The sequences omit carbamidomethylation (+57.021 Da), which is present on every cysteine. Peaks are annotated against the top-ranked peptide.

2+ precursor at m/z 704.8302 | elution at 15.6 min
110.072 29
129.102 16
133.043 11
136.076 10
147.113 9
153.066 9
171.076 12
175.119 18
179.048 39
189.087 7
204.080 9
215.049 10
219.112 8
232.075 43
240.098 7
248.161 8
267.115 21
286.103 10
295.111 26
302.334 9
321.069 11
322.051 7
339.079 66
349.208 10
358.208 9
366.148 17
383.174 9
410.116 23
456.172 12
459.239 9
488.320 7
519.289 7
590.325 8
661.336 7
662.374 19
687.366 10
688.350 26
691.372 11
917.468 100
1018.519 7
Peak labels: y1 +R 175.119; y5 519.289; y6 +A 590.325; y7 +T 691.372; y9 +PE 917.468; y9^2 459.239; y10 +T 1018.519; b3-H2O 286.103; a2 189.087
Possible identities:
#1 ESSSTPETASVSAR	strong, 90%
Modified residues: none; Formula: C55H93N17O26; Calculated monoisotopic mass: 1407.6478 Da; Explained intensity: 26%; Bond coverage: 6 of 13; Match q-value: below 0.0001; Order taken from the database: E1-S4, P6-E7, S10-A13

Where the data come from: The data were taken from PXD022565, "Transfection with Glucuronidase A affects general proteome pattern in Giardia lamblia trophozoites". Organism of origin: Giardia duodenalis assemblage B. Experimental condition: strain: WBC6; material: trophozoites; genotype: wild type (untransfected); medium: modified TYI-S-33. Digestion protease: trypsin. How were the spectra acquired? On Q Exactive HF, using HCD.